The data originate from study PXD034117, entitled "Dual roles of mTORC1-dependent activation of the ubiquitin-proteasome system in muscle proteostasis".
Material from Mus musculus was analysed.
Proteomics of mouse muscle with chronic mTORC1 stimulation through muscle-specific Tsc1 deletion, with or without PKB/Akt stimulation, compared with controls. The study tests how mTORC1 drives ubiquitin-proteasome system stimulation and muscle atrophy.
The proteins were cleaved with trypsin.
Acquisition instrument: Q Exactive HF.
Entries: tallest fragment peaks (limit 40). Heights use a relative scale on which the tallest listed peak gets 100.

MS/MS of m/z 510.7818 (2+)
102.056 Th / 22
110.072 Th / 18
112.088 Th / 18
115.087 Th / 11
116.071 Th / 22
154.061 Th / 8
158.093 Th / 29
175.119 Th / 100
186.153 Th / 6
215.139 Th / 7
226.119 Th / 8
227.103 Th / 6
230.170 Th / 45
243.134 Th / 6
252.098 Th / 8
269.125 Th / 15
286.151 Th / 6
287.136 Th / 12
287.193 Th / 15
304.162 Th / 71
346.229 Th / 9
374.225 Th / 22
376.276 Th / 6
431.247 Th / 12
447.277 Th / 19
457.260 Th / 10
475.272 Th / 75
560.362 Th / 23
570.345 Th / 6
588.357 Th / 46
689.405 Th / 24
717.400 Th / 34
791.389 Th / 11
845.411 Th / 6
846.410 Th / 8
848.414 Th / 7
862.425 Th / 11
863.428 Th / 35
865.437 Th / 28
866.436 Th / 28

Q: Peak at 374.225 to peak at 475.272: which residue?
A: The observed gap, 101.047, agrees with the residue mass of threonine (T), 101.048.

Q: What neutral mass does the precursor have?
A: Subtract 1.00728 from the m/z and multiply the result by 2: 1019.549 Da.

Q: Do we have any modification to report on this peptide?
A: Modified: yes (a TMT 6/10/11-plex tag on the N-terminus).

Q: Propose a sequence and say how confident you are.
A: [TMT6plex]-GSTLEER
ID confidence: 99%
Next best: none close

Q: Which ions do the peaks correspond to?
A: 175.119 is y1; 304.162 is y2; 287.193 is b1; 374.225 is b2; 475.272 is b3; 588.357 is b4; 717.400 is b5; 158.093 is y1-NH3; 286.151 is y2-H2O; 287.136 is y2-NH3; 457.260 is b3-H2O; 570.345 is b4-H2O; 346.229 is a2; 447.277 is a3; 560.362 is a4; 689.405 is a5; 215.139 is internal TL; 243.134 is internal LE; 102.056 is immonium E; 112.088 is immonium R-NH3; 230.170 is tag ion

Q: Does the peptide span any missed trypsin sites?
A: Count: 0.

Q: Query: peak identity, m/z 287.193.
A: The ion observed at m/z 287.193 is b1. It represents the first residue (G), charge 1+.

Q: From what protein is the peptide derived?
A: Collagen alpha-1(XII) chain (Col12a1, Q60847), residues 899 to 905.

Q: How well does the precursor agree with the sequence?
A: Error +3.9 ppm vs. calculated m/z 510.7798.